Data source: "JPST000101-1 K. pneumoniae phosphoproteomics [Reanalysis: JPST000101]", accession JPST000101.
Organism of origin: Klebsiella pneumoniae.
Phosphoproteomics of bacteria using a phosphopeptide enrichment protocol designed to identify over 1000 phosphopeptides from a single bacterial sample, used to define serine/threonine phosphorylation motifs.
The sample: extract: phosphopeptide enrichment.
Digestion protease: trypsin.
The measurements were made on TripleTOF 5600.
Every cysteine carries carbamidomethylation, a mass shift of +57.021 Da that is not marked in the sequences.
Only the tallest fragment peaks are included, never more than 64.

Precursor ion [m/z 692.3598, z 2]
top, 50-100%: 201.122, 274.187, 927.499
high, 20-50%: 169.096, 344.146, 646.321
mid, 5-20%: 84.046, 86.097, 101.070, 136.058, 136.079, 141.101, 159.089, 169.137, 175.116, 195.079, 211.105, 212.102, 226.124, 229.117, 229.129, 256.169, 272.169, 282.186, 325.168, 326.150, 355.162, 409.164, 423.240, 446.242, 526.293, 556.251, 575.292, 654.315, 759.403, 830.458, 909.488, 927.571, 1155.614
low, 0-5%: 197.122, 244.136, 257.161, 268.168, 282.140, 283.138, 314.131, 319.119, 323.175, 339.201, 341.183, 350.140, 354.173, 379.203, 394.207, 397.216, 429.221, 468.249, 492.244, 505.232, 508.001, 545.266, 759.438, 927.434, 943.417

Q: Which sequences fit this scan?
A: DIDLPALAEGDVR
Confidence: 99%

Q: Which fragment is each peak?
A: 175.12 (y1 +R); 274.19 (y2 +V); 446.24 (y4 +GD); 646.32 (y6 +AE); 759.40 (y7 +L); 927.50 (y9 +PA); 1155.61 (y11 +DL); 229.12 (b2 +DI); 344.15 (b3 +D); 257.16 (y2-NH3); 909.49 (y9-H2O); 211.11 (b2-H2O); 201.12 (a2); 256.17 (ALA internal); 84.05 (Imm-E-H2O); 86.10 (Imm-L/I)